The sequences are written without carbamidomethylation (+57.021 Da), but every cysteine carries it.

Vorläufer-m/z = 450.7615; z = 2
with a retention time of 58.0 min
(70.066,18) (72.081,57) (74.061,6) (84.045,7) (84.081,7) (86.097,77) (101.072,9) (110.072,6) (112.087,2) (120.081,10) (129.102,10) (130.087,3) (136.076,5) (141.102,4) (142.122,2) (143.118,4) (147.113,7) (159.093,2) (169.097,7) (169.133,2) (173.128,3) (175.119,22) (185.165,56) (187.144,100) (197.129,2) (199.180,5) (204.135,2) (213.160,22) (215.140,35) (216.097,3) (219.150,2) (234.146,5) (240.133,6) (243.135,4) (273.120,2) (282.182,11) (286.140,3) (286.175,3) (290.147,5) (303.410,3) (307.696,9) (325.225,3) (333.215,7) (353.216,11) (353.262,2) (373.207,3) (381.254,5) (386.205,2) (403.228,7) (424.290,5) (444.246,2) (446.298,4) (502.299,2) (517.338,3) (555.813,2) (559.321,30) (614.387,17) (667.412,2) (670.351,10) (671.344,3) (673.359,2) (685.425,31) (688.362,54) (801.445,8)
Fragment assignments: 175.119 [y1 +R] | 290.147 [y2 +D] | 403.228 [y3 +I] | 502.299 [y4 +V] | 559.321 [y5 +G] | 688.362 [y6 +E] | 801.445 [y7 +L] | 213.160 [b2 +VL] | 273.120 [y2-NH3] | 386.205 [y3-NH3] | 670.351 [y6-H2O] | 671.344 [y6-NH3] | 185.165 [a2] | 215.140 [internal LE-CO] | 243.135 [internal LE] | 286.140 [internal EGV] | 72.081 [immonium V] | 84.045 [immonium E-H2O] | 86.097 [immonium L/I] | 112.087 [immonium R-NH3]
Proposed sequence: VLEGVIDR (confidence 99%)
Monoisotopic mass: 899.5076 Da
Explained intensity: 54%
Protein match: E3 ubiquitin-protein ligase TRIM9 (TRIM9, Q9C026)
Protein positions: 150-157
Stretches of unproven order: none

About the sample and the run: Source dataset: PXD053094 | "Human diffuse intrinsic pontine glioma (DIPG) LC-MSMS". Species sampled: Homo sapiens. Cleavage enzyme: trypsin. Acquired on Q Exactive HF with HCD.